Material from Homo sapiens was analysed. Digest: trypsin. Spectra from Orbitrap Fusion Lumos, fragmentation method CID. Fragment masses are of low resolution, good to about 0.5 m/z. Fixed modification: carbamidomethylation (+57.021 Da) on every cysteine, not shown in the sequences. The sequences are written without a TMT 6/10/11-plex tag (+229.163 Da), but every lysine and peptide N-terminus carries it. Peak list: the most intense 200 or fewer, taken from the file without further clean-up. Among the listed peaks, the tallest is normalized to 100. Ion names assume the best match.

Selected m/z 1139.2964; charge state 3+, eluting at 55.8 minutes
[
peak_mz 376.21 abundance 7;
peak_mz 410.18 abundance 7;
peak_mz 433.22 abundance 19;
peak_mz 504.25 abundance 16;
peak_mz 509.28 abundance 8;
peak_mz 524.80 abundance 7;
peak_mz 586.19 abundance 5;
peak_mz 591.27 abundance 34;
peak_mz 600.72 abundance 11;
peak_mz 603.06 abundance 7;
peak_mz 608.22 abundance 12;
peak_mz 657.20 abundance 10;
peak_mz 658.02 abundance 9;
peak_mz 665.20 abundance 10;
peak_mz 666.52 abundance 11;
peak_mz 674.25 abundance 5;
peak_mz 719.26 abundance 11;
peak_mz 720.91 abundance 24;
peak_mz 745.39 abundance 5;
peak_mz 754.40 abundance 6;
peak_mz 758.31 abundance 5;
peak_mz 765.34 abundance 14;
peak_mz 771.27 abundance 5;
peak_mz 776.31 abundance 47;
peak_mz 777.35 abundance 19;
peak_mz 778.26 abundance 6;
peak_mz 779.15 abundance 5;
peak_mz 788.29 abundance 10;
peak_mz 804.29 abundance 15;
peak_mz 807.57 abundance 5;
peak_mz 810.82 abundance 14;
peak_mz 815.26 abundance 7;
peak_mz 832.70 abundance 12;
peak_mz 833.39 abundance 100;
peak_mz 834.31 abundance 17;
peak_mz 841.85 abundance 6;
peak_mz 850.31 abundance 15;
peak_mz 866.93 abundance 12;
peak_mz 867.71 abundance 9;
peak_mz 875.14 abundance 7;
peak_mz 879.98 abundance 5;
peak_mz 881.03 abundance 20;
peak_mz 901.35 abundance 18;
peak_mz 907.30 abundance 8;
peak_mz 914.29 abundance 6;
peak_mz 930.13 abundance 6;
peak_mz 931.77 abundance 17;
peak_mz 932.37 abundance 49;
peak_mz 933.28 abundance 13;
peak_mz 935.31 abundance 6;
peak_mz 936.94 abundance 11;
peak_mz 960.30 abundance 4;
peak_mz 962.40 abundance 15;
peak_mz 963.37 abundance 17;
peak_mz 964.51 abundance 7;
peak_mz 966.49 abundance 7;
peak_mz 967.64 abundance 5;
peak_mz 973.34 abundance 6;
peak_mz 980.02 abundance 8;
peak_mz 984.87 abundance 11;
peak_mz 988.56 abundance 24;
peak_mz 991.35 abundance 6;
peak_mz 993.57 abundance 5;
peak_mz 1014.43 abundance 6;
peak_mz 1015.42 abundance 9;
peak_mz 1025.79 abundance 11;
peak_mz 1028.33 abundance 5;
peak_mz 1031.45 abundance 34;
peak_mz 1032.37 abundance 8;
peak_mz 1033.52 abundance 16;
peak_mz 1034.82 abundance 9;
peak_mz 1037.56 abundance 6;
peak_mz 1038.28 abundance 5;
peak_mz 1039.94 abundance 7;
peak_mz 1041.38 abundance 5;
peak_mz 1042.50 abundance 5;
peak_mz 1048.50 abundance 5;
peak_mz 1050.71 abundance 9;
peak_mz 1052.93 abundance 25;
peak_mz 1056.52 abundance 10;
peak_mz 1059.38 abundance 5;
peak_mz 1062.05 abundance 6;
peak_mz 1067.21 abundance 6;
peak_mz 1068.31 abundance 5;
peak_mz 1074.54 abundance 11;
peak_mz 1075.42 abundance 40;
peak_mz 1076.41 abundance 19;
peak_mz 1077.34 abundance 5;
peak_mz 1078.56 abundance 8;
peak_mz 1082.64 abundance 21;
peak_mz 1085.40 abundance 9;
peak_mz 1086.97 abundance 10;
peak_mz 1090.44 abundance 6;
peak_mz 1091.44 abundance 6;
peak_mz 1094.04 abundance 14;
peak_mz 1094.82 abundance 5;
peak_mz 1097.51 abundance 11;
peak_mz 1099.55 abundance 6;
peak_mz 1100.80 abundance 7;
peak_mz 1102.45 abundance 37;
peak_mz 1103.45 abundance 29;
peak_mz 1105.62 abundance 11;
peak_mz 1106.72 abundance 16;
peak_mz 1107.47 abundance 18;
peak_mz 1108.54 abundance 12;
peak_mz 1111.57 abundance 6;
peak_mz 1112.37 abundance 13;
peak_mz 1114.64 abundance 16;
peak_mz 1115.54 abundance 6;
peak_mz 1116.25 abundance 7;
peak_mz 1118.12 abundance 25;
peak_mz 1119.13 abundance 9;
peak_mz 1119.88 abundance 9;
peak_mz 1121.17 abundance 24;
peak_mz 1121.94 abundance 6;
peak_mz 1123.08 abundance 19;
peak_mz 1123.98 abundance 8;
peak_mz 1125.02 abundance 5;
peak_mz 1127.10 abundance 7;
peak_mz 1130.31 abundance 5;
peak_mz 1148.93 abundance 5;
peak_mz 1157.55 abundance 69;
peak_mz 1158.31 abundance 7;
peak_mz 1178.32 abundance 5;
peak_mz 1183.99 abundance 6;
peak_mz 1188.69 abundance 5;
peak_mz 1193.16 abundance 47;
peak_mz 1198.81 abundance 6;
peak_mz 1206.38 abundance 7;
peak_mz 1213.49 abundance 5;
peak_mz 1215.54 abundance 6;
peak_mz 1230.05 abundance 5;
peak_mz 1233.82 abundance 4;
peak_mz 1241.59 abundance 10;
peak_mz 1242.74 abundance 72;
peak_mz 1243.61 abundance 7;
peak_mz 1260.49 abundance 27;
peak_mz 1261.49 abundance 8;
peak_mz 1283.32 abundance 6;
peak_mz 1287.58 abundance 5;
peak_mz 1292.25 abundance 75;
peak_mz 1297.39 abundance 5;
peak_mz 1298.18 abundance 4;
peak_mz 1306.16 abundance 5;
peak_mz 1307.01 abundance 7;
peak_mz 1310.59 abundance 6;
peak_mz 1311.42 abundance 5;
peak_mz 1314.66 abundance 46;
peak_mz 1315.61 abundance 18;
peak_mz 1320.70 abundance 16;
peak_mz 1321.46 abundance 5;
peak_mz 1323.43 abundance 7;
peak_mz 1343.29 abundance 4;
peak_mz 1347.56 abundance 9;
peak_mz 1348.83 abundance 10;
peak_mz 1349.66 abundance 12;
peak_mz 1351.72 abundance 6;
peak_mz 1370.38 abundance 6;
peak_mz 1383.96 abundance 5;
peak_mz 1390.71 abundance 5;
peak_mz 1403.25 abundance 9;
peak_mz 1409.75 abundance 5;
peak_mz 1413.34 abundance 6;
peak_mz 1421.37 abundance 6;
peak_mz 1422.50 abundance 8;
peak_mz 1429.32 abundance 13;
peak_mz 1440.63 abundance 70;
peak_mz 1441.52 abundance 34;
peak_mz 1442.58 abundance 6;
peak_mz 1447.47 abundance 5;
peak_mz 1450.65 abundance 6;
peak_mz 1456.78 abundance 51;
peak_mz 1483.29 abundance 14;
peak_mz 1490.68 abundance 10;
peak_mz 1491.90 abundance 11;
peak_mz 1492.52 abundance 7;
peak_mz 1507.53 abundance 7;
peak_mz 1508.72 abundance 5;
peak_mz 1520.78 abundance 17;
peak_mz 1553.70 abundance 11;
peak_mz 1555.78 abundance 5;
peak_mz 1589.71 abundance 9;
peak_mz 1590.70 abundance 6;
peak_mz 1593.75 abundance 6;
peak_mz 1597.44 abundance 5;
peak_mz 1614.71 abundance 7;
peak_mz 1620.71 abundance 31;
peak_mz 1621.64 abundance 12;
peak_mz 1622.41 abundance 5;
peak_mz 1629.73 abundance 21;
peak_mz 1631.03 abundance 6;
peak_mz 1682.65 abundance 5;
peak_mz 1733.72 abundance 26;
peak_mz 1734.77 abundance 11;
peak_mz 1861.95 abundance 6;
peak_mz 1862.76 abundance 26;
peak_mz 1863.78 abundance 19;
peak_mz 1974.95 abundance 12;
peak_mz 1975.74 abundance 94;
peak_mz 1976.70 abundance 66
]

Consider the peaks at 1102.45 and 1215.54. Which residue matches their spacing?
The two peaks differ by 113.09; this matches leucine or isoleucine (L/I), residue mass 113.08.

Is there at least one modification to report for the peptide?
No modifications to list.

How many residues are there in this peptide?
29 residues in total.

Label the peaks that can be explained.
y1 = 376.21, y2 = 433.22, y3 = 504.25, b3 = 586.19, y4 = 591.27, y11(2+) = 608.22, b4 = 657.20, y5 = 719.26, y13(2+) = 720.91, y6-18 = 758.31, y6 = 776.31, b5 = 804.29, y7-18 = 815.26, y7 = 833.39, y7 13C = 834.31, y15(2+) = 841.85, b15(2+) = 931.77, y8 = 932.37, y8 13C = 933.28, b7 = 962.40, b16(2+) = 988.56, y9-17 = 1014.43, y9 = 1031.45, y9 13C = 1032.37, y18(2+) = 1034.82, b8 = 1075.42, b8 13C = 1076.41, y19(2+) = 1078.56, y10-17 = 1085.40, y10 = 1102.45, y10 13C = 1103.45, b19(2+) = 1157.55, b20(2+) = 1193.16, y11 = 1215.54, b21(2+) = 1242.74, b10 = 1260.49, b10 13C = 1261.49, b22(2+) = 1292.25, b23(2+) = 1320.70, b11 = 1347.56, y13 = 1440.63, y13 13C = 1441.52, b26(2+) = 1456.78, b27-18(2+) = 1483.29, b12 = 1507.53, b12 13C = 1508.72, b28(2+) = 1520.78, y14 = 1553.70, b13 = 1620.71, b13 13C = 1621.64, b14 = 1733.72, b14 13C = 1734.77, b15 = 1862.76, b15 13C = 1863.78, b16 = 1975.74, b16 13C = 1976.70

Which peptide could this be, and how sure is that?
LQDAFSALGQSCLLELPQIAVVGGQSAGK
How sure: high, 99%